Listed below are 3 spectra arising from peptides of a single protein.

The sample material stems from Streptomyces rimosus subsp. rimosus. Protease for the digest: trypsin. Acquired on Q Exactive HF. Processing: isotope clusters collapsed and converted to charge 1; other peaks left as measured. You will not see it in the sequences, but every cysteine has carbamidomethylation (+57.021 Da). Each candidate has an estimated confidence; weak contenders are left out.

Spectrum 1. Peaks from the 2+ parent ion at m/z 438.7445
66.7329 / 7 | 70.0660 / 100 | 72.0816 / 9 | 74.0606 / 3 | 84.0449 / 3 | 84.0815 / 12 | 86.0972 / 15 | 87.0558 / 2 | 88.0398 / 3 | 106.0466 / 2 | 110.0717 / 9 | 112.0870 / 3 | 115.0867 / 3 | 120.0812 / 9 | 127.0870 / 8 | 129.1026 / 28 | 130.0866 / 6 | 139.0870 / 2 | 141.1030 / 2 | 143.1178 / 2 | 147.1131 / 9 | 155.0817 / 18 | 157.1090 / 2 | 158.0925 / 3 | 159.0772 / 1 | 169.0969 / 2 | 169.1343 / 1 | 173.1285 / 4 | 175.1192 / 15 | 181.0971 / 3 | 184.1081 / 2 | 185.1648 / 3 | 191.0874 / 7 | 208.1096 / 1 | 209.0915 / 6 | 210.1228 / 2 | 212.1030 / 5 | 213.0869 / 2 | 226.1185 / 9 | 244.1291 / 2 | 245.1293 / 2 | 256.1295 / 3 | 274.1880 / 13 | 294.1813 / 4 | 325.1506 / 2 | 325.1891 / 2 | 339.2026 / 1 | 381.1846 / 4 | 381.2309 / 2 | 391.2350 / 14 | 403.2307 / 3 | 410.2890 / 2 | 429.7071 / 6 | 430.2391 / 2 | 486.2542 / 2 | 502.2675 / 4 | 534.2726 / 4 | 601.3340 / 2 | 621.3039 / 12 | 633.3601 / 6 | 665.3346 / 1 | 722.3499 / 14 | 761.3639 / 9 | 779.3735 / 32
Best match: DKLEPFK, almost certain
Assigned peaks: {"y1+": 147.1131, "y2+": 294.1813, "y3+": 391.2350, "y5+": 633.3601, "y6++": 381.2309, "b2+": 244.1291, "b4+": 486.2542, "y1-H2O+": 129.1026, "y1-NH3+": 130.0866, "y4-H2O+": 502.2675, "b2-H2O+": 226.1185, "b3-H2O+": 339.2026, "a1+": 88.0398, "immonium P": 70.0660, "immonium E-H2O": 84.0449, "immonium K-NH3": 84.0815, "immonium L/I": 86.0972, "immonium F": 120.0812}

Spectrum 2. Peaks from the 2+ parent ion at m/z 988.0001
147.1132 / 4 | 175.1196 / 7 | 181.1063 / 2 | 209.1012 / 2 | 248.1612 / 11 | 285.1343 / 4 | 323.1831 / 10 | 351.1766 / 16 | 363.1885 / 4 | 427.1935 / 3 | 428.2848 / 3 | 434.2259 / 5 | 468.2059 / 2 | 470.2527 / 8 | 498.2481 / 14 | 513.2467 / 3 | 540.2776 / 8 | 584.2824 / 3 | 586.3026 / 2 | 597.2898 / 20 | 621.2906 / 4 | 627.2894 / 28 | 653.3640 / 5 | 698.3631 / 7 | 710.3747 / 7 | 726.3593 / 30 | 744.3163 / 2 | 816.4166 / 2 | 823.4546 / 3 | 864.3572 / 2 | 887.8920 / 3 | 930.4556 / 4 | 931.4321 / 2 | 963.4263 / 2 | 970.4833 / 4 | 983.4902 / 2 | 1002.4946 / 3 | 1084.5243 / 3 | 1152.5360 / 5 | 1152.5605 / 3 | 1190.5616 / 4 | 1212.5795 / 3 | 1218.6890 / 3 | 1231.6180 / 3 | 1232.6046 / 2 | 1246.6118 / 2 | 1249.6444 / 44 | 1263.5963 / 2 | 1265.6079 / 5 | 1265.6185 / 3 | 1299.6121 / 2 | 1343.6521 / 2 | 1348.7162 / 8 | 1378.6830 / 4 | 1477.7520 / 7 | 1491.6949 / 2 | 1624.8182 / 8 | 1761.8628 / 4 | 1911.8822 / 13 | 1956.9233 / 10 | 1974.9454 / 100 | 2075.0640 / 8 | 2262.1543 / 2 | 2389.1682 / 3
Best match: AAAHFEVPSQNLIYADTK, almost certain
Assigned peaks: {"y1+": 147.1132, "y2+": 248.1612, "y3+": 363.1885, "y4+": 434.2259, "y5+": 597.2898, "y6+": 710.3747, "y7+": 823.4546, "y11+": 1249.6444, "y12+": 1348.7162, "y13+": 1477.7520, "y14+": 1624.8182, "b4+": 351.1766, "b5+": 498.2481, "b6+": 627.2894, "b7+": 726.3593, "b11+": 1152.5360, "b12+": 1265.6185, "y11-NH3+": 1232.6046, "a4+": 323.1831, "a5+": 470.2527, "a7+": 698.3631, "HF internal": 285.1343, "PSQN internal": 427.1935, "HFEV internal": 513.2467, "PSQNL internal": 540.2776, "PSQNLI internal": 653.3640}

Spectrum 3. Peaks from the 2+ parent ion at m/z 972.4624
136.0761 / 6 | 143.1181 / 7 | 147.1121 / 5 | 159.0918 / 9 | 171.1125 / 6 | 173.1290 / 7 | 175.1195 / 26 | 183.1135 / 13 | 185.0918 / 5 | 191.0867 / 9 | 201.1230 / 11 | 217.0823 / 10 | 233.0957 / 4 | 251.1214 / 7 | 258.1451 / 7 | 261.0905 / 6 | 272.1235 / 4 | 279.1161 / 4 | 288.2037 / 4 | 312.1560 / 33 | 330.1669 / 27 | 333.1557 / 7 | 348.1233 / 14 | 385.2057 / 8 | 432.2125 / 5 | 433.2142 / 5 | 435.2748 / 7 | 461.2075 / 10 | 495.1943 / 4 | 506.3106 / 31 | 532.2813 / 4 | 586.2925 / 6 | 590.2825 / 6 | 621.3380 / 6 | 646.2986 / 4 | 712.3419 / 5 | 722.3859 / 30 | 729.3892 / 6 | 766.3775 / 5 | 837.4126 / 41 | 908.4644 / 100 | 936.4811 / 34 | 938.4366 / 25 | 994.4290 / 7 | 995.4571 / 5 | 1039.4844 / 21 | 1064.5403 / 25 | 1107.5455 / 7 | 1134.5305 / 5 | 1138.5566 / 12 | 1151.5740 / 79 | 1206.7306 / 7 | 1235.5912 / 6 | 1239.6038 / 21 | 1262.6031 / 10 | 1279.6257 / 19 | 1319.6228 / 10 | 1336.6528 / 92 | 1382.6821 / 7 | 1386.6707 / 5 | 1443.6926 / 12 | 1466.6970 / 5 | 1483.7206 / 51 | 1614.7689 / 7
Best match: LSEMFGQSQVDTDAFLR, almost certain
Assigned peaks: {"y1+": 175.1195, "y2+": 288.2037, "y3+": 435.2748, "y4+": 506.3106, "y5+": 621.3380, "y6+": 722.3859, "y7+": 837.4126, "y8+": 936.4811, "y9+": 1064.5403, "y10+": 1151.5740, "y11+": 1279.6257, "y12+": 1336.6528, "y13+": 1483.7206, "y14+": 1614.7689, "b2+": 201.1230, "b3+": 330.1669, "b4+": 461.2075, "y11-NH3+": 1262.6031, "y12-NH3+": 1319.6228, "y13-NH3+": 1466.6970, "b2-H2O+": 183.1135, "b3-H2O+": 312.1560, "a2+": 173.1290, "a4+": 433.2142, "SE internal": 217.0823, "EM-CO internal": 233.0957, "MF-CO internal": 251.1214, "EM internal": 261.0905, "MF internal": 279.1161, "FGQ internal": 333.1557, "SEM internal": 348.1233, "SEMF internal": 495.1943}

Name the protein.
Acyl-homoserine lactone acylase QuiP (quiP, A0ABY3Z5H8).

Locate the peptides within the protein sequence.
LSEMFGQSQVDTDAFLR (117-133), DKLEPFK (445-451), AAAHFEVPSQNLIYADTK (538-555).

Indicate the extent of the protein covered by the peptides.
Covered: 42 of 953 residues = 4%.